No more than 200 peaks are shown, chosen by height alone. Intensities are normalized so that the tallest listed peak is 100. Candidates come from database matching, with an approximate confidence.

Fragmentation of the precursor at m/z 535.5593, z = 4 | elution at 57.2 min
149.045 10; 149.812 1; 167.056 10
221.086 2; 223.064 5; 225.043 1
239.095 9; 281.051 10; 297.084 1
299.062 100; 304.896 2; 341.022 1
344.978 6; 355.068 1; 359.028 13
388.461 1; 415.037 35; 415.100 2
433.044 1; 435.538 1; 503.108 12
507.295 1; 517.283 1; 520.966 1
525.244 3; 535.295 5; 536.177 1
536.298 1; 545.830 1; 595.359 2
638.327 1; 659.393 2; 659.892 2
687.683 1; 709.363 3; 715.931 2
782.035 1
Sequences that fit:
* (pyro)-QEQRLALQVIQRNLRKY 90%
Calculated monoisotopic mass: 2138.2073 Da
Matched intensity: 7%
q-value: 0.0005
Stretches of unproven order: Q1-R4, I10-N13, L14-Y17
Marked peaks:
m/z 525.244: b4
m/z 709.363: b6
m/z 715.931: y11++
m/z 659.892: y10++ isotope
m/z 595.359: y9++
m/z 659.393: y10++
m/z 638.327: b5
m/z 545.830: y8++
m/z 520.966: b13+++

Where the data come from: The sample under study is from Hermetia illucens. The spectra come from peptides that were not subjected to protease digestion. Spectra were recorded on Q Exactive HF-X using HCD fragmentation.